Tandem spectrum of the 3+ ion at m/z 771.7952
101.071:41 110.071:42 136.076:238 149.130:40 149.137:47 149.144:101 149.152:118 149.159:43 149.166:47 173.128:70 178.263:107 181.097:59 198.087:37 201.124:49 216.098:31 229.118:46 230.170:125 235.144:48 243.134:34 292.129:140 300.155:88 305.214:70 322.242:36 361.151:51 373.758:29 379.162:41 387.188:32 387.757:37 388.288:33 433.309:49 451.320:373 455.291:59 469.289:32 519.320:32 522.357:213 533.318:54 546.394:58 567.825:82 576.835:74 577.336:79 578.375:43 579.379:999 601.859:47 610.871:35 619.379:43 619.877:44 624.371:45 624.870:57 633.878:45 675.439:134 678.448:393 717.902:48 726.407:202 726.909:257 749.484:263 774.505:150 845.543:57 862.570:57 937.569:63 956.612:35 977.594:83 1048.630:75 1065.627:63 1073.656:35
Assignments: 579.379 = y3; 678.448 = y4; 451.320 = y1; 749.484 = y5; 726.909 = b10++ M+1; 136.076 = Y immonium; 522.357 = y2; 726.407 = b10++; 774.505 = b4; 292.129 = internal-YQ; 675.439 = b3; 300.155 = internal-IAD; 977.594 = y7; 567.825 = b7-H2O++; 577.336 = b7++ M+1; 1048.630 = y8; 576.835 = b7++; 305.214 = tag ion; 173.128 = internal-SI-CO; 937.569 = b5; 1065.627 = b6; 546.394 = b2; 845.543 = y6-NH3; 862.570 = y6; 624.870 = b8-H2O++ M+1; 533.318 = b6++; 361.151 = internal-YQS-H2O; 201.124 = internal-SI; 433.309 = y1-H2O; 229.118 = internal-EV; 624.371 = b8-H2O++; 101.071 = Q immonium; 379.162 = internal-YQS; 387.757 = b4++; 198.087 = internal-QS-H2O; 243.134 = internal-LE; 387.188 = internal-SIAD; 469.289 = b5++; 216.098 = internal-QS
Top candidate: K[TMTpro]LEVYQSIADLAVGAK[TMTpro] (confidence 0.60) or [TMTpro]-KLEVYQSIADLAVGAK[TMTpro] (confidence 0.35)
From protein: Myosin-binding protein C, cardiac-type (Mybpc3, O70468)
Residues: 540-555
Species: Mus musculus

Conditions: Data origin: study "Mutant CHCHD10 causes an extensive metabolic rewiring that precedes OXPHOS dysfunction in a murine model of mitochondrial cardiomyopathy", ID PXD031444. Sample species: Mus musculus. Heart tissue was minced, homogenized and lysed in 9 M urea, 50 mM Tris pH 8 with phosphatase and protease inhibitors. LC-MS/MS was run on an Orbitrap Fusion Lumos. Sample details: material: heart. Proteolysis was carried out with trypsin. Fragmentation by HCD; spectra measured on Orbitrap Fusion Lumos.